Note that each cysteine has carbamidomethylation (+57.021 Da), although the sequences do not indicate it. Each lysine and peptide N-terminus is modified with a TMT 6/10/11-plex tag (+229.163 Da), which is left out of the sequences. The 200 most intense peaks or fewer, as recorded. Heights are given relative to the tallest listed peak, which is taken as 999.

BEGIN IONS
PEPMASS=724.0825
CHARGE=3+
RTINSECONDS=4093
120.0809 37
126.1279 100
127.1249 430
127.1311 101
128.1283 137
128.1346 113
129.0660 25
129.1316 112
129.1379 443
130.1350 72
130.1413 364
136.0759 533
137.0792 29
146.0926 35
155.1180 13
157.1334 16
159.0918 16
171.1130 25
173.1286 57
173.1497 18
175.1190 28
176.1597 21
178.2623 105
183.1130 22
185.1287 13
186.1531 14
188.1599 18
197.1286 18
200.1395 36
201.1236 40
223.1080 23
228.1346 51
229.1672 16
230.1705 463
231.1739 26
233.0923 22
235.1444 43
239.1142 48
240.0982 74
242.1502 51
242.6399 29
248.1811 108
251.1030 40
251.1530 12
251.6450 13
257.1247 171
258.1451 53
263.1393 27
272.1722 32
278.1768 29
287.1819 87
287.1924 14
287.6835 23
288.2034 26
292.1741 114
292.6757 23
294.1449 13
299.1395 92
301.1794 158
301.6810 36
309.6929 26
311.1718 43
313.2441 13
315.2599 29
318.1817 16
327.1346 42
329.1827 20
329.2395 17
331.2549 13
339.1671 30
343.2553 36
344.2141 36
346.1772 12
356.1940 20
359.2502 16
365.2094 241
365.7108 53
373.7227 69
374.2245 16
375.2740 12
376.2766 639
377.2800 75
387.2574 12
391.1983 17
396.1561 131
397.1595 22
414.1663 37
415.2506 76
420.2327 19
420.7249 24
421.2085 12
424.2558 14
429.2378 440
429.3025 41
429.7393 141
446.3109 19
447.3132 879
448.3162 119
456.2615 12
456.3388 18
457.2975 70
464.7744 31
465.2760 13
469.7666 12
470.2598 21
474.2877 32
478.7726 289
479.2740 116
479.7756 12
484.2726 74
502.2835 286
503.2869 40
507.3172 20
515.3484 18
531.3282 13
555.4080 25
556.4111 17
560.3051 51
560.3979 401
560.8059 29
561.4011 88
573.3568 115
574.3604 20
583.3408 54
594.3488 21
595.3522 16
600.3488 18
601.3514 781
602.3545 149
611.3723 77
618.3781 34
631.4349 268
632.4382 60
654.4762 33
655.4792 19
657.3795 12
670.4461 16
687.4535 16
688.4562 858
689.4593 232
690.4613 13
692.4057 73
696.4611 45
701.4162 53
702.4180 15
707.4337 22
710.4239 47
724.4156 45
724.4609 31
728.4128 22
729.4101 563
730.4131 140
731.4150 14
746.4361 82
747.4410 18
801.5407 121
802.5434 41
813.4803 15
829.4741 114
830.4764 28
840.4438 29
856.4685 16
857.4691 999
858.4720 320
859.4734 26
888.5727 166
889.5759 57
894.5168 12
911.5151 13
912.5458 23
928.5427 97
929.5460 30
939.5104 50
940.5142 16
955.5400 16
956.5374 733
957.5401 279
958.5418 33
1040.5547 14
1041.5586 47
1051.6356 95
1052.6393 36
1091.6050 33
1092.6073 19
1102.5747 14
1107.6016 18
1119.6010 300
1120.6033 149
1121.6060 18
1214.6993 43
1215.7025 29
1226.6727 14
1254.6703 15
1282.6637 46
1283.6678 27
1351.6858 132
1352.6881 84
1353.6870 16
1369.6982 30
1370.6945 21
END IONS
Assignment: GQSVQQVYYSIGALAK
Certainty: 0.99
Modifications: only the fixed ones
Molecular formula: C93[13C]8H162N22[15N]2O28
Monoisotopic mass: 2169.2199 Da
Mass error: +2.6 ppm
Matched intensity: 78%
Interpreted peaks:
reporter	126.13
reporter	127.12
reporter	127.13
reporter	128.13
reporter	128.13
int(GA)	129.07
reporter	129.13
reporter	129.14
reporter	130.14
reporter	130.14
imm. Y	136.08
imm. Y+i	137.08
int(AL-CO)	157.13
int(IG)	171.11
int(SI-CO)	173.13
int(SI-H2O)	183.11
int(AL)	185.13
int(VQ-CO)	200.14
int(SI)	201.12
int(YS-CO)	223.11
int(VQ)	228.13
whole tag	230.17
whole tag+i	231.17
int(YS-H2O)	233.09
int(VY-CO)	235.14
int(IGA)	242.15
int(YS)	251.10
int(QQ)	257.12
int(SIG)	258.15
int(VY)	263.14
b(1)	287.19
int(YY-CO)	299.14
int(YY)	327.13
int(SIGA)	329.18
int(VQQ)	356.19
y(1)-NH3	359.25
y(1)	376.28
y(1)+i	377.28
a(2)	387.26
int(QVY)	391.20
int(YYS-H2O)	396.16
int(YYS-H2O)+i	397.16
int(YYS)	414.17
b(2)	415.25
int(YSIG)	421.21
y(2)-H2O	429.30
y(2)	447.31
y(2)+i	448.32
a(3)	474.29
b(3)-H2O	484.27
b(3)	502.28
b(3)+i	503.29
y(3)	560.40
y(3)+i	561.40
a(4)	573.36
a(4)+i	574.36
b(4)-H2O	583.34
b(4)	601.35
b(4)+i	602.35
y(4)	631.43
y(4)+i	632.44
y(5)	688.46
y(5)+i	689.46
y(5)+2i	690.46
a(5)	701.42
a(5)+i	702.42
b(5)	729.41
b(5)+i	730.41
b(5)+2i	731.42
y(6)	801.54
y(6)+i	802.54
a(6)	829.47
a(6)+i	830.48
b(6)-NH3	840.44
b(6)	857.47
b(6)+i	858.47
b(6)+2i	859.47
y(7)	888.57
y(7)+i	889.58
a(7)	928.54
a(7)+i	929.55
b(7)-NH3	939.51
b(7)-NH3+i	940.51
b(7)	956.54
b(7)+i	957.54
b(7)+2i	958.54
y(8)	1051.64
y(8)+i	1052.64
a(8)	1091.61
a(8)+i	1092.61
b(8)-NH3	1102.57
b(8)	1119.60
b(8)+i	1120.60
b(8)+2i	1121.61
y(9)	1214.70
y(9)+i	1215.70
a(9)	1254.67
b(9)	1282.66
b(9)+i	1283.67
b(10)-H2O	1351.69
b(10)-H2O+i	1352.69
b(10)-H2O+2i	1353.69
b(10)	1369.70
b(10)+i	1370.69

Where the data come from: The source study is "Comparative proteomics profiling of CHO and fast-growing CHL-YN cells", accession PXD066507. Origin (species): Cricetulus griseus. Sample details: tmt channels: CHO-K1-IgG cells, CHL-YN-IgG cells, lung tissue (triplicates); fraction: 24. The peptides result from digestion with trypsin. Spectra were acquired by HCD fragmentation; the instrument was Orbitrap Fusion Lumos.